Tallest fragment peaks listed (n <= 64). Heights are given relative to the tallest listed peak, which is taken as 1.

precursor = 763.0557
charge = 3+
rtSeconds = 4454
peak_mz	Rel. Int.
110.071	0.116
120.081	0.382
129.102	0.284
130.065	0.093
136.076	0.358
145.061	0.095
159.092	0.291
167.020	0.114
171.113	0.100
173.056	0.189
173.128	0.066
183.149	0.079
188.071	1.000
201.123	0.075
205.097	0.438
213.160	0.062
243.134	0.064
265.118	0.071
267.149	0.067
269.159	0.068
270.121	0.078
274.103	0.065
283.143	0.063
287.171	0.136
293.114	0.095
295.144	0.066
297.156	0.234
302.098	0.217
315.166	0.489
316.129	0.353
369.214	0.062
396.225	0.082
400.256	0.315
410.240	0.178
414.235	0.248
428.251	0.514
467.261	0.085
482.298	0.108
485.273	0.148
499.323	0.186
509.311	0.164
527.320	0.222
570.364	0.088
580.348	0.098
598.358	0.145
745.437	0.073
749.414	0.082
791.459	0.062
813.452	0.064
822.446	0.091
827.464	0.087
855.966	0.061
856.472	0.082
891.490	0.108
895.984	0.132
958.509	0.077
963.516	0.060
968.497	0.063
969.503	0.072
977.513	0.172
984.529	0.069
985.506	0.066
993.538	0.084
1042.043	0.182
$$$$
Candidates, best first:
  DGEASINNRKGKLIFFYEW | 90%
Elemental formula: C106H155N27O30; Mass error: +0.9 ppm; Explained intensity: 38%; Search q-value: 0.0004; From protein: Activator of 90 kDa heat shock protein ATPase homolog 1 (AHSA1, O95433); Taxon: Homo sapiens; Observed mass: 2286.145 Da; Residues the ladder does not order: D1-G2, A4-F15
Annotation: {"120.081": "Imm-F", "136.076": "Imm-Y", "145.061": "a2+", "159.092": "Imm-W", "173.056": "b2+", "205.097": "y1+", "274.103": "a3+", "297.156": "internal SIN-H2O", "302.098": "b3+", "315.166": "internal SIN", "316.129": "y2-H2O+", "822.446": "b15++", "895.984": "b16++", "977.513": "b17++", "984.529": "y16-H2O++", "993.538": "y16++", "1042.043": "b18++"}

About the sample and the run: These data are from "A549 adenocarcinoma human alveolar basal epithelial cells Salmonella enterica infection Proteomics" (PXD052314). Organisms in this study: Escherichia coli and Homo sapiens. Sample conditions: strain: A549; material: cells. Note that the peptides were measured with no protease digestion. Acquisition details: instrument Orbitrap Exploris 480, fragmentation HCD.